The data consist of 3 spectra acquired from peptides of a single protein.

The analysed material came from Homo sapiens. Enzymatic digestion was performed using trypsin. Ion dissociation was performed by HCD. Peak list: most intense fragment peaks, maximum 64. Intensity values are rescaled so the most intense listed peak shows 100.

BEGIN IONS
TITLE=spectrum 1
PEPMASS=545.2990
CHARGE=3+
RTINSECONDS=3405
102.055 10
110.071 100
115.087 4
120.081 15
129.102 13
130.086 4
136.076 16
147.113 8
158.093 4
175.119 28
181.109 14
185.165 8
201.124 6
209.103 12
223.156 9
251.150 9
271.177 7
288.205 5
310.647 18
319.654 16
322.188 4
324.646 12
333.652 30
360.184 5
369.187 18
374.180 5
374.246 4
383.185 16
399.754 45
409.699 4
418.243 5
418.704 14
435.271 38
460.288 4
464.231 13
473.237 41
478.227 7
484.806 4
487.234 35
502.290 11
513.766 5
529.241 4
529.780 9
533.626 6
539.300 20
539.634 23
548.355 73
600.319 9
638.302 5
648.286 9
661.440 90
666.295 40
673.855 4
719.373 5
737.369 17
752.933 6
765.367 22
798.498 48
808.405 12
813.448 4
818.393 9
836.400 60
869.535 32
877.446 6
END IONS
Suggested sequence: EGGREHVAHLLFLR
Certainty: 90%
Other contenders: none close
Peaks accounted for: 110.071 = immonium H | 661.440 = y5 | 548.355 = y4 | 836.400 = b8 | 798.498 = y6 | 399.754 = y6^2 | 666.295 = b6 | 435.271 = y3 | 487.234 = b9^2 | 869.535 = y7 | 333.652 = b6^2 | 175.119 = y1 | 539.634 = precursor-H2O^3 13C | 765.367 = b7 | 539.300 = precursor-H2O^3 | 737.369 = a7 | 383.185 = b7^2 | 120.081 = immonium F | 181.109 = int AH-CO | 418.704 = b8^2 | 209.103 = int AH | 808.405 = a8 | 324.646 = b6-H2O^2 | 502.290 = y13^3 | 102.055 = a1 | 223.156 = int HL-CO | 600.319 = b11^2 | 818.393 = b8-H2O | 251.150 = int HL | 648.286 = b6-H2O | 271.177 = y2-NH3 | 478.227 = b9-H2O^2 | 752.933 = y13^2 | 638.302 = a6 | 288.205 = y2 | 418.243 = y3-NH3 | 374.180 = b7-H2O^2 | 158.093 = y1-NH3 | 322.188 = int AHL | 484.806 = y8^2 | 673.855 = b12^2 | 529.241 = b5 | 409.699 = b8-H2O^2 | 374.246 = int LLF

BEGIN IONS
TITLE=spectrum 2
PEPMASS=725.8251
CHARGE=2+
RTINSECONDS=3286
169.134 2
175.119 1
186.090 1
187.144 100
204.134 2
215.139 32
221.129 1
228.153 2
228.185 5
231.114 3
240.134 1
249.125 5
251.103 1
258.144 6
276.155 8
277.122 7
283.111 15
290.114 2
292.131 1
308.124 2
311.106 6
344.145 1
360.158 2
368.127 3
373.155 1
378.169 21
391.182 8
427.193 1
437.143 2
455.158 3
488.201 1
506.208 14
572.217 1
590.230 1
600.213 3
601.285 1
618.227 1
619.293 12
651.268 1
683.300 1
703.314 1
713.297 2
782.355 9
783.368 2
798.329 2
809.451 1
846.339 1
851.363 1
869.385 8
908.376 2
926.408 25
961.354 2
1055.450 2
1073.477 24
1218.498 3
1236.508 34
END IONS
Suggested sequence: TLM(+31.99)FGSYLDDEK
Certainty: 90%
Other contenders: none close
Peaks accounted for: 187.144 = a2 | 1236.508 = y10 | 215.139 = b2 | 926.408 = y8 | 1073.477 = y9 | 378.169 = b3 | 283.111 = int M(+31.99)F-CO | 506.208 = y4 | 619.293 = y5 | 782.355 = y6 | 869.385 = y7 | 391.182 = y3 | 276.155 = y2 | 277.122 = int LM(+31.99) | 311.106 = int M(+31.99)F | 258.144 = y2-H2O | 249.125 = int LM(+31.99)-CO | 368.127 = int M(+31.99)FG | 455.158 = int M(+31.99)FGS | 1218.498 = y10-H2O | 360.158 = b3-H2O | 290.114 = int GSY-H2O | 308.124 = int GSY | 488.201 = y4-H2O | 251.103 = int SY | 344.145 = int LDD | 292.131 = int FGS | 601.285 = y5-H2O

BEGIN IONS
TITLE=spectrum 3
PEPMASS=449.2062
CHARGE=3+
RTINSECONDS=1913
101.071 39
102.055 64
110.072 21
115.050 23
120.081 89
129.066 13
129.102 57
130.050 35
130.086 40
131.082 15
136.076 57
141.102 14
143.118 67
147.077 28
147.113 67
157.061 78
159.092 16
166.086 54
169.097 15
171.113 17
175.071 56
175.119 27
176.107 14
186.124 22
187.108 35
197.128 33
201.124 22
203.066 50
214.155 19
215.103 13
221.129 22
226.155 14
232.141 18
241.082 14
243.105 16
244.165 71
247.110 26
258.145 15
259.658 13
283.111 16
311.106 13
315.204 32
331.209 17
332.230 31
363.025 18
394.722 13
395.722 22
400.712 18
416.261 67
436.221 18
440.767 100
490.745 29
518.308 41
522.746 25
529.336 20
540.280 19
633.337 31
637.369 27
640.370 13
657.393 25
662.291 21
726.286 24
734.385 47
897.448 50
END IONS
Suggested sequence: SDVM(+15.99)YTDWK(+57.02)K
Certainty: 90%
Other contenders: none close
Peaks accounted for: 147.113 = y1 | 129.102 = y1-H2O | 136.076 = immonium Y | 175.071 = a2 | 203.066 = b2 | 897.448 = y6 | 734.385 = y5 | 518.308 = y3 | 130.086 = y1-NH3 | 315.204 = y2-NH3 | 332.230 = y2 | 633.337 = y4 | 490.745 = y7-CH4SO^2 | 522.746 = y7^2 | 159.092 = immonium W | 259.658 = y3^2

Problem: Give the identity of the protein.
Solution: Alpha-1-acid glycoprotein 2 (ORM2, P19652).

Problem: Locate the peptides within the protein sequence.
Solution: EGGREHVAHLLFLR (110-123), TLMFGSYLDDEK (127-138), SDVMYTDWKK (171-180).

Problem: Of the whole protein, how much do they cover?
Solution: Out of 201 residues, 36; that is 18%.